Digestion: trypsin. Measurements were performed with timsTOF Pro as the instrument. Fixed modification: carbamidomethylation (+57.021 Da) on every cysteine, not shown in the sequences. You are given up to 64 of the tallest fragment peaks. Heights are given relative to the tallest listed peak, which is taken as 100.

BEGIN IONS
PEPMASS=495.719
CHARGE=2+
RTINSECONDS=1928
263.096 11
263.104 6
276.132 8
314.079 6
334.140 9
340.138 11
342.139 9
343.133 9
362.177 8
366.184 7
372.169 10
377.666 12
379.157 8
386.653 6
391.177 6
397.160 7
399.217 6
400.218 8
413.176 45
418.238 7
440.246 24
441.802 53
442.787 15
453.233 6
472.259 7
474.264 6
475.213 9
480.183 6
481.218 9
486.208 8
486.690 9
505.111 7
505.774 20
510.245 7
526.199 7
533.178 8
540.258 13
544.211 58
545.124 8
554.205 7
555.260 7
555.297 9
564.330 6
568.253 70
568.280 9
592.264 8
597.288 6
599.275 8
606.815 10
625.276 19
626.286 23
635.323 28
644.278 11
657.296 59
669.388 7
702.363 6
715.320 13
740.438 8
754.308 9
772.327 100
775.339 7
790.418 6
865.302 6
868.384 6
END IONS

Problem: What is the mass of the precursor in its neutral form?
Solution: First m/z − 1.00728, then × 2: 989.423 Da.

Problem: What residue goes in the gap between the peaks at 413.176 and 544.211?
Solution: They sit 131.035 apart, and that matches methionine (M) (residue mass 131.040).

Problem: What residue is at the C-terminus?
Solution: E (glutamate).

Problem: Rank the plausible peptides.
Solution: AFDLMHAGE
Assignment confidence: very high

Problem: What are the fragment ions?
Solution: 334.140 is b3, 377.666 is y7-H2O^2, 397.160 is int MHAG, 413.176 is y4, 526.199 is y5-H2O, 544.211 is y5, 657.296 is y6, 715.320 is b6, 754.308 is y7-H2O, 772.327 is y7